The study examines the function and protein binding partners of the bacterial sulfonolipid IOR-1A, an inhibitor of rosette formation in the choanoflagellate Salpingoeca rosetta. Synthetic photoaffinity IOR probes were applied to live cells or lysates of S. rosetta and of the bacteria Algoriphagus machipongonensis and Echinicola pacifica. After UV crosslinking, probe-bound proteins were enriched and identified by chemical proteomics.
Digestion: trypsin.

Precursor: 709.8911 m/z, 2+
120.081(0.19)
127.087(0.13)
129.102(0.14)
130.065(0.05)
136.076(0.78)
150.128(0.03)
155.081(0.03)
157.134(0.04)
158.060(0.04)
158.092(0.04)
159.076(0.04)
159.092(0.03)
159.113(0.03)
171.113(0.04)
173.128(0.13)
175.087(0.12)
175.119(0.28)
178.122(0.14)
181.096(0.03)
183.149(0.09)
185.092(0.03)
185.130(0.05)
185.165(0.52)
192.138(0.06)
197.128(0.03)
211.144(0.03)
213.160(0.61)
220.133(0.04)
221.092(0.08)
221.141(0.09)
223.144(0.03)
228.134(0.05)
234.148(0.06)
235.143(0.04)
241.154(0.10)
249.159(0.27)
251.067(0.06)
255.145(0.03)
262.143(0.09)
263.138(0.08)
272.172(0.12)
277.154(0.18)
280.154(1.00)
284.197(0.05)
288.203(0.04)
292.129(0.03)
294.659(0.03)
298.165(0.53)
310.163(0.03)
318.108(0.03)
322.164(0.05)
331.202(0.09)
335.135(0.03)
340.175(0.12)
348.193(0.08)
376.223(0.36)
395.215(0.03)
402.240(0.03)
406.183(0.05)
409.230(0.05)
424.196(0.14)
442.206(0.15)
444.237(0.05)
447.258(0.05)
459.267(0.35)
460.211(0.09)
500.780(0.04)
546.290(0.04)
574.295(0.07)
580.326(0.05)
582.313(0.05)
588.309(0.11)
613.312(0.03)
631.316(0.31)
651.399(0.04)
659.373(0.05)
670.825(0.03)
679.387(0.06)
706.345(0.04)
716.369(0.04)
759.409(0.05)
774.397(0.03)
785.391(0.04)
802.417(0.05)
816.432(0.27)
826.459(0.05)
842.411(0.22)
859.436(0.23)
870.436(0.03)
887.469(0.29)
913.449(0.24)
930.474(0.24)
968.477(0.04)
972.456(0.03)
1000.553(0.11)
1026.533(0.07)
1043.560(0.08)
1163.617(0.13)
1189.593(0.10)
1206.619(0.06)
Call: IVYLAGK(carb)GDGNIR
Assignment confidence: 0.90
Modifications: carbamylation on K7
Theoretical neutral mass: 1417.7678 Da
Matched intensity: 47%
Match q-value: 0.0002
Source protein: Coronin (PTSG_01270, F2TZV2)
Residues whose order the peaks leave open: I1-V2, G10-N11
Peaks accounted for: immonium Y at 136.076; int LA-CO at 157.134; y1-NH3 at 158.092; y1 at 175.119; int LA at 185.130; a2 at 185.165; b2 at 213.160; int NI at 228.134; int VY-CO at 235.143; int YL-CO at 249.159; int VY at 263.138; int YL at 277.154; y2 at 288.203; int YLA at 348.193; b3 at 376.223; int VYLA at 447.258; y4 at 459.267; y5 at 574.295; y6 at 631.316; y7-NH3 at 785.391; y7 at 802.417; y8-NH3 at 842.411; y8 at 859.436; y9-NH3 at 913.449; y9 at 930.474; y10-NH3 at 1026.533; y10 at 1043.560; y11-NH3 at 1189.593; y11 at 1206.619